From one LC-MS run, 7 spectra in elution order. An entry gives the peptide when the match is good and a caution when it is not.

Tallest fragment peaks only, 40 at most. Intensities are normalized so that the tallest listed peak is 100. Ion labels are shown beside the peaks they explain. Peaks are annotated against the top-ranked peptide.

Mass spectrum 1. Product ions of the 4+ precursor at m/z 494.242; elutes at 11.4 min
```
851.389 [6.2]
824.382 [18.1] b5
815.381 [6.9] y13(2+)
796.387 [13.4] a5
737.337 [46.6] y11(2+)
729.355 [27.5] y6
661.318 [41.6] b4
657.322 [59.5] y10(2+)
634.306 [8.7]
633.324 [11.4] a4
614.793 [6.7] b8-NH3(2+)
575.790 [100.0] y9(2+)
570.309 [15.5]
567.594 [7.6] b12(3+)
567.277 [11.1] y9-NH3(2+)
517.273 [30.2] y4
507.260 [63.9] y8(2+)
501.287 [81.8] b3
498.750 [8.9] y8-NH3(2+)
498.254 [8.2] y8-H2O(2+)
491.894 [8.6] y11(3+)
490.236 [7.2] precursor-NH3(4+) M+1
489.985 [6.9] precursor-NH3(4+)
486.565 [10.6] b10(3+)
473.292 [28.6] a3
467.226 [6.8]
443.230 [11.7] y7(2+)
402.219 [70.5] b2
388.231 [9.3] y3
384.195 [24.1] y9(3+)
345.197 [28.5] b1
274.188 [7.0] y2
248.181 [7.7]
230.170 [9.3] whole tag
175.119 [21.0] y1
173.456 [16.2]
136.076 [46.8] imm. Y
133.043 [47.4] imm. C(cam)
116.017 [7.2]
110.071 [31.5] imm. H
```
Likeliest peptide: (tmt)-N(deam)GVC(cam)YHQRPDENVR
Confidence: 0.99
PTMs: a TMT 6/10/11-plex tag on the N-terminus, deamidation on N1 and carbamidomethylation on C4 | Chemical formula: C79[13C]4H129N26[15N]O27S | Monoisotopic mass: 1972.9376 Da | Source protein: Transmembrane protein 190 (TMEM190, Q8WZ59) | Taxon: Homo sapiens

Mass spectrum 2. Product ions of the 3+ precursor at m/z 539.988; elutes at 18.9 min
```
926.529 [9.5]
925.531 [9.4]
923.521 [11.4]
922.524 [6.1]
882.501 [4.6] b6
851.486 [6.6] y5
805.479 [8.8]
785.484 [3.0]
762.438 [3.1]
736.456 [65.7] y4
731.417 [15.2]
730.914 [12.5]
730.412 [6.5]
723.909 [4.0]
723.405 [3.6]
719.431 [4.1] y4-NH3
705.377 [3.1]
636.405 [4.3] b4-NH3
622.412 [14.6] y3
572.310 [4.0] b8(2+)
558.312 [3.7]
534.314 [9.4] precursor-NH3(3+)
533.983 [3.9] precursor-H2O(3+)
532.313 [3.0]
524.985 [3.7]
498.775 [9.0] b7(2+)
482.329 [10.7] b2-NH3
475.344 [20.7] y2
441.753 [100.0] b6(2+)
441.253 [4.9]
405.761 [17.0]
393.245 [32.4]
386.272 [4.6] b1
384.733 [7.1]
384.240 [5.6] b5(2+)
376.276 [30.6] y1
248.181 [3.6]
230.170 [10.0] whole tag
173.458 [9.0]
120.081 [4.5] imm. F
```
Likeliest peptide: (tmt)-RIPGNN(deam)NFVK(tmt)
Confidence: 0.99
PTMs: a TMT 6/10/11-plex tag on the N-terminus, deamidation on N6 and a TMT 6/10/11-plex tag on K10 | Chemical formula: C67[13C]8H122N18[15N]2O19 | Monoisotopic mass: 1616.9404 Da

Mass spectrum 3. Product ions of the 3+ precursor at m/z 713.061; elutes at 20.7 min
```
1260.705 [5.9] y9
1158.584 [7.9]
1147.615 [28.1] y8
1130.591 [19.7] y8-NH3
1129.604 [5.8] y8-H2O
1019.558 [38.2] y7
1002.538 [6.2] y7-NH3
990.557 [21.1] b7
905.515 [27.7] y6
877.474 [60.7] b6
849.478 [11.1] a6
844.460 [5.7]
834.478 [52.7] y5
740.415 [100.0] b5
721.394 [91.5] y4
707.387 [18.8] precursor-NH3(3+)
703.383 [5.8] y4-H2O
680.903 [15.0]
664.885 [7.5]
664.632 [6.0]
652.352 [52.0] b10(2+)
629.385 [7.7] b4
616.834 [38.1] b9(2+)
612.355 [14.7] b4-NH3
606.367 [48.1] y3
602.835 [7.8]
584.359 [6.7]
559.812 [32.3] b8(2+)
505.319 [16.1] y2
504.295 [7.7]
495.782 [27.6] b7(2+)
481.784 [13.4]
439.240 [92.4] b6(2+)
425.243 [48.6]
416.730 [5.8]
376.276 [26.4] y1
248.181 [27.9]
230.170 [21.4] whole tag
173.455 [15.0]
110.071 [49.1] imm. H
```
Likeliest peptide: (tmt)-QASIQ(-nh3)HIQNAIDTEK(tmt)
Confidence: 0.55
Competing matches: (tmt)-Q(-nh3)ASIQHIQNAIDTEK(tmt) (confidence 0.20); anything else (confidence 0.25)

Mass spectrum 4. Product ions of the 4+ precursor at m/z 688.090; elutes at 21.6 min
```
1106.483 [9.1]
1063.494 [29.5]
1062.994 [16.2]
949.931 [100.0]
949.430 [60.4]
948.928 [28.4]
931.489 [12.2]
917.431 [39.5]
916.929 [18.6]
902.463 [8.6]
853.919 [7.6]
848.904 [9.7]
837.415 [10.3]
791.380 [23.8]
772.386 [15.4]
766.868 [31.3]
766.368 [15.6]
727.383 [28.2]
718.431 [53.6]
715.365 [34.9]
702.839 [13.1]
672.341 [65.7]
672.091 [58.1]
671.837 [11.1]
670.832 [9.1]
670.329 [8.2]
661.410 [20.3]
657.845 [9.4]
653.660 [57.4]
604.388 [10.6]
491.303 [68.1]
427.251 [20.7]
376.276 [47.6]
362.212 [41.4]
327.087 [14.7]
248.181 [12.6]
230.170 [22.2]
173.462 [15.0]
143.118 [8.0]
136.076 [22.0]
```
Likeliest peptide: unassigned

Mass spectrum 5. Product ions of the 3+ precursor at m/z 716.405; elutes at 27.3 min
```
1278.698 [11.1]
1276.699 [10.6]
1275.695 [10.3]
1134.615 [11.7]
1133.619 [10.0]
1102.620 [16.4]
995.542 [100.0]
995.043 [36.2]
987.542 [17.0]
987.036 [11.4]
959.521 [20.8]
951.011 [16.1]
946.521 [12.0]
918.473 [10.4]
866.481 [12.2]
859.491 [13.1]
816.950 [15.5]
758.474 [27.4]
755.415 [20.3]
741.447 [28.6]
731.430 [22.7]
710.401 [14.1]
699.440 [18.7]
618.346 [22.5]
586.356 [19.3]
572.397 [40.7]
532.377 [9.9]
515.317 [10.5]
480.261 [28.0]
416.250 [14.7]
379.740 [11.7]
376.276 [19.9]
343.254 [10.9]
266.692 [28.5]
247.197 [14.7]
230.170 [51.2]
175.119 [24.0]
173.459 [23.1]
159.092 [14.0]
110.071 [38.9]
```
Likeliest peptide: unassigned

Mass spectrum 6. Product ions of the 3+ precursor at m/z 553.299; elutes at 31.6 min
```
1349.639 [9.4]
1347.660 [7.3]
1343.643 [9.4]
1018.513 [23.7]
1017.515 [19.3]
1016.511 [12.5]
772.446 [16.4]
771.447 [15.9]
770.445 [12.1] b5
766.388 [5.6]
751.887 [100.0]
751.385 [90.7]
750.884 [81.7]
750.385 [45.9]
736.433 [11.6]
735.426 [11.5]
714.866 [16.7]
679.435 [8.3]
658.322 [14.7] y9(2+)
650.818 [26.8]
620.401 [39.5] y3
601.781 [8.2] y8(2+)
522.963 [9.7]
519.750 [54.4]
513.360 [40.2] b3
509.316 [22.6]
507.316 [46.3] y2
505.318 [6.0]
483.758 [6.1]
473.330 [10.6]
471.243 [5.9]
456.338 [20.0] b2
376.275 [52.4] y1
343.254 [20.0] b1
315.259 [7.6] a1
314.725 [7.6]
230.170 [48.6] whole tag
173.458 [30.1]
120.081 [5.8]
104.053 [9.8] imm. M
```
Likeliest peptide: (tmt)-LLGPC(cam)MDIMK(tmt), carrying a sodium ion in place of a proton (+21.982 Da) at an undetermined site
Confidence: 0.90
Source protein: cAMP-dependent protein kinase type II-alpha regulatory subunit (PRKAR2A, P13861) | Taxon: Homo sapiens

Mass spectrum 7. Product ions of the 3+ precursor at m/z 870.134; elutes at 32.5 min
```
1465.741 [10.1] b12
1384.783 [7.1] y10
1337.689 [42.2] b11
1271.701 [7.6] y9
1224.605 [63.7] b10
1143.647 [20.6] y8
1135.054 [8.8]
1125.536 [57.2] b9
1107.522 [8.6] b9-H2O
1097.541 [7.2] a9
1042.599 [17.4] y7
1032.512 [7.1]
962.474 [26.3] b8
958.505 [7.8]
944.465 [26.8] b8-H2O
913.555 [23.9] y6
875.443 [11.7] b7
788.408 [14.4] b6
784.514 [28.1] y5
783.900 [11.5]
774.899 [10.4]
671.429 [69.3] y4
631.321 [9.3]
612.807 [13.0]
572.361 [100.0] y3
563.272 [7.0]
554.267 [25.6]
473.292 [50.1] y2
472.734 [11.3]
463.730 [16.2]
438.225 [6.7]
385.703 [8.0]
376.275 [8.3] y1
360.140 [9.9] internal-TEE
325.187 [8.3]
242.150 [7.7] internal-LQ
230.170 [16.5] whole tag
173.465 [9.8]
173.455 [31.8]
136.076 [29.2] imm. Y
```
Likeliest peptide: (tmt)-TQGGSQSSYVLQTEELVVN(-nh3)K(tmt)
Confidence: 0.75
Competing matches: anything else (confidence 0.25)

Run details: Species of origin: Homo sapiens. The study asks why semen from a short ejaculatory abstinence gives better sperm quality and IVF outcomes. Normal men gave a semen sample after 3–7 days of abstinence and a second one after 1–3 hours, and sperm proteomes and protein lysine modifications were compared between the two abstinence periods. The sample: material: sperm from semen; clinical group: normal. The digestion used trypsin. Acquired on Orbitrap Fusion with HCD.